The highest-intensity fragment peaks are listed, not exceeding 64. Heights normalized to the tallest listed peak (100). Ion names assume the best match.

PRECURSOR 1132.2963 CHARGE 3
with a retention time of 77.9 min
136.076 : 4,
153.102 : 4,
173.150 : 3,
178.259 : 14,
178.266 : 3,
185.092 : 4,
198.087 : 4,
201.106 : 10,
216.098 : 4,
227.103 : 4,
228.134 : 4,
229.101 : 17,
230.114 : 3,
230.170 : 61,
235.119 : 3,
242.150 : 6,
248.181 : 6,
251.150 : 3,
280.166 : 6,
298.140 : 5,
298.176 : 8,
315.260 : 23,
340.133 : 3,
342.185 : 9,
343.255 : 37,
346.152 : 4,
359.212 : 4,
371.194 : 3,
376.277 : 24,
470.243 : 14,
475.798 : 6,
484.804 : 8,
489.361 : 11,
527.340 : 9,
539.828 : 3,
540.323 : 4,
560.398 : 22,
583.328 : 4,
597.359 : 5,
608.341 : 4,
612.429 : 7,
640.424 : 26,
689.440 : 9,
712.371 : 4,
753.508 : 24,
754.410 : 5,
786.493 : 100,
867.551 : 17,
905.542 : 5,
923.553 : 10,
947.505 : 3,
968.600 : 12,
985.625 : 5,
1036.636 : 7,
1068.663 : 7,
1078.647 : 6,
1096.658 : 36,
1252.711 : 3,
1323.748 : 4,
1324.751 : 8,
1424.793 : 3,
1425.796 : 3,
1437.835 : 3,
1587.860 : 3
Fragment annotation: {"376.277": "y1", "489.361": "y2", "560.398": "y3", "689.440": "y4", "786.493": "y5", "923.553": "y6", "1036.636": "y7", "1252.711": "y9", "1323.748": "y10", "1424.793": "y11", "1587.860": "y12", "343.255": "b1", "527.340": "b3", "640.424": "b4", "753.508": "b5", "867.551": "b6", "968.600": "b7", "1096.658": "b8", "1324.751": "b10", "1437.835": "b11", "905.542": "y6-18", "1078.647": "b8-18", "315.260": "a1", "612.429": "a4", "1068.663": "a8", "185.092": "PS internal", "198.087": "NT-18 internal", "201.106": "PM-28 internal", "216.098": "NT internal", "227.103": "PE internal", "228.134": "LN internal", "229.101": "PM internal", "230.114": "TQ internal", "235.119": "HP internal", "242.150": "LQ internal", "251.150": "LH internal", "280.166": "PSL-18 internal", "298.140": "PEA internal", "298.176": "PSL internal", "342.185": "PML internal", "371.194": "QLE internal", "470.243": "QPML internal", "583.328": "PMLQL internal", "712.371": "PMLQLE internal", "136.076": "immonium Y", "230.170": "cleaved tag", "1425.796": "y11 13C"}
Proposed peptide: (+229.16)-IPSLLNTQPMLQLEYTATDLHPEALK(+229.16)
Confidence: 0.99
Mods: a TMT 6/10/11-plex tag on the N-terminus and a TMT 6/10/11-plex tag on K26; Theoretical neutral mass: 3393.8624 Da; Share of listed intensity explained: 88%; Cleavages seen: 20 of 25; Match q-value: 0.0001; Precursor neutral mass: 3393.867 Da; Order not fixed by the main ion series: P2-S3, P9-M10, Q12-E14, T18-D19

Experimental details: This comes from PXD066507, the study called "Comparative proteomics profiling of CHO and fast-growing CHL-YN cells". The specimen is from Cricetulus griseus. The sample: tmt channels: CHO-K1-IgG cells, CHL-YN-IgG cells, lung tissue (triplicates); fraction: 24. Protein digestion was performed with trypsin. MS2 spectra: HCD, acquired on Orbitrap Fusion Lumos.